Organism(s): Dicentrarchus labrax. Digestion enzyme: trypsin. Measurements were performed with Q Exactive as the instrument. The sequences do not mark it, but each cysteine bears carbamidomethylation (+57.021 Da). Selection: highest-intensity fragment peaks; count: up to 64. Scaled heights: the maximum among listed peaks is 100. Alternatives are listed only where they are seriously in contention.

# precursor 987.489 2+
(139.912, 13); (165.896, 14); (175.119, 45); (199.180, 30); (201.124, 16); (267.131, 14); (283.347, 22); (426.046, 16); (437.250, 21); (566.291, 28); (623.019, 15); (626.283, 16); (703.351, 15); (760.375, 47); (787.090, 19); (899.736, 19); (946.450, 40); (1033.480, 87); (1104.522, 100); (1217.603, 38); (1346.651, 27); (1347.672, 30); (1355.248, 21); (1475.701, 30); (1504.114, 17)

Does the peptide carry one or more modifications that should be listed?
Modifications to report: none.

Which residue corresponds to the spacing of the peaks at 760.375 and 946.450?
The gap is 186.075, which matches tryptophan (W), residue mass 186.079.

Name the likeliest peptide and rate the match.
LLGSQEELASWGHEYVR - confident

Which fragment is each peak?
175.12 -> y1 | 199.18 -> a2 | 437.25 -> y3 | 566.29 -> y4 | 703.35 -> y5 | 760.38 -> y6 | 946.45 -> y7 | 1033.48 -> y8 | 1104.52 -> y9 | 1217.60 -> y10 | 1346.65 -> y11 | 1475.70 -> y12

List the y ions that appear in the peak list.
y1, y3, y4, y5, y6, y7, y8, y9, y10, y11 and y12.

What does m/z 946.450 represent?
The peak at m/z 946.450 comes from y7, that is, the last 7 residues (WGHEYVR), charge 1+.

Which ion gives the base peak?
The peak at m/z 1104.522 belongs to y9, i.e. the last 9 residues (ASWGHEYVR), charge 1+.

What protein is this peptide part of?
26S proteasome non-ATPase regulatory subunit 2 (A0A8C4GVS0), residues 127 to 143; number of other genes with the same peptide: 6.